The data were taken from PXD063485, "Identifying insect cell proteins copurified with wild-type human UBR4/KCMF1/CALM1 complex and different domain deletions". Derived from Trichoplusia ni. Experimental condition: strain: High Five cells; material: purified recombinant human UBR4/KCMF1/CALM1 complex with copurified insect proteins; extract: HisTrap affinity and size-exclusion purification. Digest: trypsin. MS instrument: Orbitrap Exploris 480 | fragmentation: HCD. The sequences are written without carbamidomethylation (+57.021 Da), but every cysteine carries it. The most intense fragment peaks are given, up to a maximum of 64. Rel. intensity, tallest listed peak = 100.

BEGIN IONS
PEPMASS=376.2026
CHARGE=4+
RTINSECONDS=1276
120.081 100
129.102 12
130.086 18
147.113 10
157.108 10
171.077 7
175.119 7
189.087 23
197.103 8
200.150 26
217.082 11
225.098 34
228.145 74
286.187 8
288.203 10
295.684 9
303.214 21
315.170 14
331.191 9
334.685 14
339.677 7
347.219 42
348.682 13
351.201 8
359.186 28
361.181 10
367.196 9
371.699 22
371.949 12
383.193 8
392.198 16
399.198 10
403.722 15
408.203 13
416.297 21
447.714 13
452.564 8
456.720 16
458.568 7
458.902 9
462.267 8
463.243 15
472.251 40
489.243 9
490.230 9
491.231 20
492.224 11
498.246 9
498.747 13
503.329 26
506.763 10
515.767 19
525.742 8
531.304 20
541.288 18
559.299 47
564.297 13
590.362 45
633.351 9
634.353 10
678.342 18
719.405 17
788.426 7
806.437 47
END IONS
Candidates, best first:
1. RAFPSHSESSIRK, probability 0.99
Mods: none | Molecular formula: C64H104N22O20 | Error: +1.0 ppm | Bonds covered: 11 of 12 | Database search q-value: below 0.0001 | Protein's organism: Trichoplusia ni | Stretches of unproven order: R1-A2
Peak assignments: 120.081 imm F, 129.102 y1-H2O, 130.086 y1-NH3, 147.113 y1, 189.087 internal-SE-CO, 197.103 internal-SH-CO, 200.150 a2, 217.082 internal-SE, 225.098 internal-SH, 228.145 b2, 286.187 y2-NH3, 295.684 y5^2, 303.214 y2, 315.170 y8^3, 339.677 b6-H2O^2, 347.219 a3, 348.682 b6^2, 351.201 y6-H2O^2, 371.699 precursor-H2O^4, 371.949 precursor-NH3^4, 383.193 b7-H2O^2, 392.198 b7^2, 403.722 y7^2, 416.297 y3, 447.714 b8-H2O^2, 452.564 b12^3, 456.720 b8^2, 463.243 y8-H2O^2, 472.251 y8^2, 491.231 b9-H2O^2, 503.329 y4, 506.763 y9-H2O^2, 515.767 y9^2, 531.304 a5, 541.288 b5-H2O, 559.299 b5, 564.297 y10^2, 590.362 y5, 678.342 b12^2, 719.405 y6, 788.426 y7-H2O, 806.437 y7